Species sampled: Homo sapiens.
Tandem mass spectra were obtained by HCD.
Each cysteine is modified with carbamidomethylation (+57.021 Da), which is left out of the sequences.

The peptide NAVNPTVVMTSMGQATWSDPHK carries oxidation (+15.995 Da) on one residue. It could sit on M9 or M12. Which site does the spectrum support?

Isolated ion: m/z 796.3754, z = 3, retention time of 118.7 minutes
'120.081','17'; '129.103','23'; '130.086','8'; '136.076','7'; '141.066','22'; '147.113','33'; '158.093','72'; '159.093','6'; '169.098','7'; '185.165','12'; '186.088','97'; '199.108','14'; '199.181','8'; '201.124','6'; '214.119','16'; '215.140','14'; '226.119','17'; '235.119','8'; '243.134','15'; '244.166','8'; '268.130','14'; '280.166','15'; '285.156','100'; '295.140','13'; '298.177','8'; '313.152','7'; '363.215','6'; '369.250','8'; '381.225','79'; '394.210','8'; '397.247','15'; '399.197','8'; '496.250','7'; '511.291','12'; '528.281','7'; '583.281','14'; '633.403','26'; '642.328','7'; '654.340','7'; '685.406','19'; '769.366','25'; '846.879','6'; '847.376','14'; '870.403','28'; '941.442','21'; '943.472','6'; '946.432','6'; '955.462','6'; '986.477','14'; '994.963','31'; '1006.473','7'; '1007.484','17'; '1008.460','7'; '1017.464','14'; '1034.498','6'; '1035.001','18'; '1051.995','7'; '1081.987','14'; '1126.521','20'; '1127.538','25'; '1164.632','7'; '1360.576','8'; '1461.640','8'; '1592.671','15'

Answer: M12 (NAVNPTVVMTSM[+15.9949]GQATWSDPHK). Putting the modification on M12 matches y12 at 1360.576 and y13 at 1461.640; putting it on M9 does not.

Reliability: 0.98
Peak identities:
ion	m/z
y1	147.113
y3	381.225
y5	583.281
y6	769.366
y7	870.403
y8	941.442
y10	1126.521
y12	1360.576
y13	1461.640
y14	1592.671
y17 2+	946.432
y18 2+	994.963
y19 2+	1051.995
b2	186.088
b3	285.156
b4	399.197
b5	496.250
y1-H2O	129.103
y1-NH3	130.086
y3-H2O	363.215
b3-NH3	268.130
a2	158.093
internal PT	199.108
internal TV	201.124
internal VN	214.119
internal PH	235.119
internal PTV-H2O	280.166
internal NPT-H2O	295.140
internal PTV	298.177
internal NPT	313.152
internal PTVV	397.247
internal PTVVM	528.281
imm. W	159.093